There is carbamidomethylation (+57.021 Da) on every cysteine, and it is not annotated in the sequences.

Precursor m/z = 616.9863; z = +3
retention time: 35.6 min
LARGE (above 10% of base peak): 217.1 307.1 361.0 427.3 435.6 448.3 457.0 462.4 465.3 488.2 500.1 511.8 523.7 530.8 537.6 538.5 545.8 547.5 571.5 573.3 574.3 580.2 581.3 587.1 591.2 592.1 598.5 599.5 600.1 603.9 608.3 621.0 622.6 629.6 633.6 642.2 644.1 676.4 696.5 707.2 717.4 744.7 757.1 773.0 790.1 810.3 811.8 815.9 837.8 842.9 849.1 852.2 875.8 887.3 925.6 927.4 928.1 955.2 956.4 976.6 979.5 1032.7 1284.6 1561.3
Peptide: M[+15.9949]RLNIILECVETGER
Posterior probability: 99%
From protein: Large ribosomal subunit protein bL33 (rpmG, A0A2T5IQ46) | Protein's organism: Trichococcus patagoniensis | Order not fixed by the main ion series: M1-I5, E11-T12, G13-E14
Fragment annotation:
361.0 → y3
435.6 → b7^2
500.1 → b8^2
537.6 → y9-H2O^2
580.2 → b9^2
591.2 → y5
592.1 → y5 iso1
629.6 → b10^2
644.1 → b5
744.7 → b12^2
757.1 → b6
773.0 → y13^2 or b13^2
837.8 → b14^2
979.5 → y8

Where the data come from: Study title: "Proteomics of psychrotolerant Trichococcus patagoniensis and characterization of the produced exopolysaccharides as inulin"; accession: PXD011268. Source species: Trichococcus patagoniensis. Sample conditions: strain: DSM 18806T; material: cells; treatment: growth at 0 °C; extract: French press lysate, in-gel tryptic digest; fraction: gel slice d. Proteolysis was carried out with trypsin. Which instrument and fragmentation? LTQ Orbitrap and CID. Low-resolution MS/MS; allow 0.5 m/z on fragment masses.